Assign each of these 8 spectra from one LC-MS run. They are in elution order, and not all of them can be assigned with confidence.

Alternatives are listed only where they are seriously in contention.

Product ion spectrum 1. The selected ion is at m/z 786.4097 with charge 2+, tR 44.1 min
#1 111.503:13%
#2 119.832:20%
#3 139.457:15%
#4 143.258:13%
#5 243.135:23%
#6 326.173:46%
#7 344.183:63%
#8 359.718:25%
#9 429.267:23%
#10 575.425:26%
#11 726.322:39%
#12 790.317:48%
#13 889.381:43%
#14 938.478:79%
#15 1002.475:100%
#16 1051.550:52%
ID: LTELILVDSM(ox)HER, probability 90%
Assignments: 243.135 -> internal EL | 326.173 -> b3-H2O | 344.183 -> b3 | 726.322 -> y6-CH4SO | 790.317 -> y6 | 889.381 -> y7 | 1002.475 -> y8 | 1051.550 -> y9-CH4SO

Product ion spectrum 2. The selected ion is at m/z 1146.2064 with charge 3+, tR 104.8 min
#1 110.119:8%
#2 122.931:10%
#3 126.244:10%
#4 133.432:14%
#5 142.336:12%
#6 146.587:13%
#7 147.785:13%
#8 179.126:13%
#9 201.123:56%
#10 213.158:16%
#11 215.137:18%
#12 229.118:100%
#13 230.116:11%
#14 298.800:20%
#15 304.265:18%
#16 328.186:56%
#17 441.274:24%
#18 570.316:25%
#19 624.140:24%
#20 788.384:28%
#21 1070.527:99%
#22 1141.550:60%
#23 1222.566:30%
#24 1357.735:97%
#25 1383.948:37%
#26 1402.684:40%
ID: DIVLELEDM(ox)GFDIEASHHEVAPGQHEIDFK, probability 60%
Assignments: 201.123 -> a2 | 213.158 -> internal IV | 229.118 -> b2 | 328.186 -> b3 | 441.274 -> b4 | 570.316 -> b5 | 788.384 -> y6 | 1070.527 -> y9 | 1141.550 -> y10

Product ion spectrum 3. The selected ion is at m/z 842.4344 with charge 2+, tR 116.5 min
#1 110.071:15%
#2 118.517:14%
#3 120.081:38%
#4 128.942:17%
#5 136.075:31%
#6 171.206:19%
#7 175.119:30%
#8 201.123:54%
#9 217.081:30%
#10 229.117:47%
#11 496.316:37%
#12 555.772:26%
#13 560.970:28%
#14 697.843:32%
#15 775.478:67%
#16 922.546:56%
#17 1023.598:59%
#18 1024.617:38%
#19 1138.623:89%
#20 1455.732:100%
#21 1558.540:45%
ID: VETDTDTFFLLVQR, probability 90%
Assignments: 120.081 -> immonium F | 175.119 -> y1 | 201.123 -> a2 | 217.081 -> internal TD | 229.117 -> b2 | 775.478 -> y6 | 922.546 -> y7 | 1023.598 -> y8 | 1138.623 -> y9 | 1455.732 -> y12

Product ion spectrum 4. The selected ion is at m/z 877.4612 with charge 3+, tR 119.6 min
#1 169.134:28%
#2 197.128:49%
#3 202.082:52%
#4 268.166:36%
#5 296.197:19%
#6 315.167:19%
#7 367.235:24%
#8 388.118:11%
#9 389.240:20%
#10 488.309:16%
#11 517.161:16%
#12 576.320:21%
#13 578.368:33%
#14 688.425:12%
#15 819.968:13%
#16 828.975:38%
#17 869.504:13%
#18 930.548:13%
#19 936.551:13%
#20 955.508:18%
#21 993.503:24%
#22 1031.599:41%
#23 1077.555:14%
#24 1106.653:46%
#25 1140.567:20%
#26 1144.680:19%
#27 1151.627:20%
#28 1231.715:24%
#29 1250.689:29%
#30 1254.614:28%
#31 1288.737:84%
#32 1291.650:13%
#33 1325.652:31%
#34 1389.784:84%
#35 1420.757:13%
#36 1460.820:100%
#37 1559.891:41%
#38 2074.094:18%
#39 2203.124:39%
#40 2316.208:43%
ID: SNILELNEQGIKDVVEQQFEVAK, probability 90%
Assignments: 202.082 -> b2 | 315.167 -> b3 | 1077.555 -> y9 | 1291.650 -> y11 | 2074.094 -> y18 | 2203.124 -> y19 | 2316.208 -> y20

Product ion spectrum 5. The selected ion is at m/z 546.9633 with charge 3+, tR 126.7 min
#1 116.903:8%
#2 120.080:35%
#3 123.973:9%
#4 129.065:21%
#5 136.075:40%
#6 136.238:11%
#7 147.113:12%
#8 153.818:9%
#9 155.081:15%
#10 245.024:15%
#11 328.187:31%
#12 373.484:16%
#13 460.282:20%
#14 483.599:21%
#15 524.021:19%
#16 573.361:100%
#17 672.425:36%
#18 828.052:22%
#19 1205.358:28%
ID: GAATELFNYVIDVVK, probability 90%
Assignments: 120.080 -> immonium F | 129.065 -> b2 | 136.075 -> immonium Y | 147.113 -> y1 | 328.187 -> internal VID | 460.282 -> y4 | 573.361 -> y5 | 672.425 -> y6

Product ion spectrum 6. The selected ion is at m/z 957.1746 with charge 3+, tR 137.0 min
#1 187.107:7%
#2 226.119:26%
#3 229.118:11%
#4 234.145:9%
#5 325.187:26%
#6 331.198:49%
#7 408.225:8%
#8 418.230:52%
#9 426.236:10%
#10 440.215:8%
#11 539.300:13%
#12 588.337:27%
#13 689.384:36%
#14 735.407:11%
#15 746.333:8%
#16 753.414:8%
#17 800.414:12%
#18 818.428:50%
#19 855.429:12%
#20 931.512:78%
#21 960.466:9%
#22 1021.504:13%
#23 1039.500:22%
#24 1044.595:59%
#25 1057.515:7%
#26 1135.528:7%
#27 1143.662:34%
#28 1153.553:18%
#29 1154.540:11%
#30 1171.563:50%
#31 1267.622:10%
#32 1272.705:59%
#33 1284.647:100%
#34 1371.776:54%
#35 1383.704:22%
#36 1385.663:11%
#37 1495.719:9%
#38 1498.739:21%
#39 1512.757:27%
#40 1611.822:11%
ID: DVPQVTLSNDTTNIVEVLIETGISPSK, probability 99%
Assignments: 187.107 -> a2 | 226.119 -> internal PQ | 229.118 -> internal VE | 234.145 -> y2 | 325.187 -> internal VPQ | 331.198 -> y3 | 418.230 -> y4 | 426.236 -> internal PQVT | 440.215 -> b4 | 588.337 -> y6 | 689.384 -> y7 | 735.407 -> b7-H2O | 753.414 -> b7 | 800.414 -> y8-H2O | 818.428 -> y8 | 931.512 -> y9 | 1044.595 -> y10 | 1143.662 -> y11 | 1272.705 -> y12 | 1371.776 -> y13 | 1385.663 -> b13 | 1498.739 -> b14

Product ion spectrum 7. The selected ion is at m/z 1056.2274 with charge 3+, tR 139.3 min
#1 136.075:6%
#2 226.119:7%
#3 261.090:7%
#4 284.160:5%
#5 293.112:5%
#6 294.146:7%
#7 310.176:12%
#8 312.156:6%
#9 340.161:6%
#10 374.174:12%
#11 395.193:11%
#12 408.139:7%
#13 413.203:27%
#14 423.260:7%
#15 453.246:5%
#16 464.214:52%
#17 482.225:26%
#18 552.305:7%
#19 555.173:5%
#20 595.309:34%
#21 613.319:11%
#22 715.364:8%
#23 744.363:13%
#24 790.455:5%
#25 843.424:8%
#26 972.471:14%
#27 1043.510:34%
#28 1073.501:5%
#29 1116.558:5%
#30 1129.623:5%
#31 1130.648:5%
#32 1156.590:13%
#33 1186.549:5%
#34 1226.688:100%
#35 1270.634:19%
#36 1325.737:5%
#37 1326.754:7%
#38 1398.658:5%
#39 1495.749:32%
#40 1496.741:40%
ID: FGDDIAGVIVEPVAGNMGVVPPIEGFLQGLR, probability 60%
Assignments: 790.455 -> y7 | 1116.558 -> b11 | 1129.623 -> y10 | 1226.688 -> y11 | 1325.737 -> y12

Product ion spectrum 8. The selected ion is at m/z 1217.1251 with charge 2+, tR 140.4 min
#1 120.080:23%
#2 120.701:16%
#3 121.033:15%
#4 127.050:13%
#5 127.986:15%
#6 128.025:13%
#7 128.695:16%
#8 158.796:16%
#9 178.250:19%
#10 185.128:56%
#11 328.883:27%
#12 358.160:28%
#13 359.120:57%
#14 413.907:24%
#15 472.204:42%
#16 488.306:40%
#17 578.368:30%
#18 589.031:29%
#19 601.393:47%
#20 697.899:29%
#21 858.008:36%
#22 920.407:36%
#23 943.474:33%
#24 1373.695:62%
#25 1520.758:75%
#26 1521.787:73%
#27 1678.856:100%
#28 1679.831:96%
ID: IAVNDELSAFEDSIEQAIELVK, probability 90%
Assignments: 120.080 -> immonium F | 185.128 -> b2 | 358.160 -> internal DEL | 359.120 -> internal NDE | 472.204 -> internal NDEL | 488.306 -> y4 | 601.393 -> y5 | 1373.695 -> y12 | 1520.758 -> y13 | 1678.856 -> y15

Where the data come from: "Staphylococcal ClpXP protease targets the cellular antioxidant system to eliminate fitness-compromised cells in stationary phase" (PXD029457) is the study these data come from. Origin (species): Staphylococcus aureus. Digestion enzyme: trypsin. What were the spectra measured on? Orbitrap Fusion Lumos.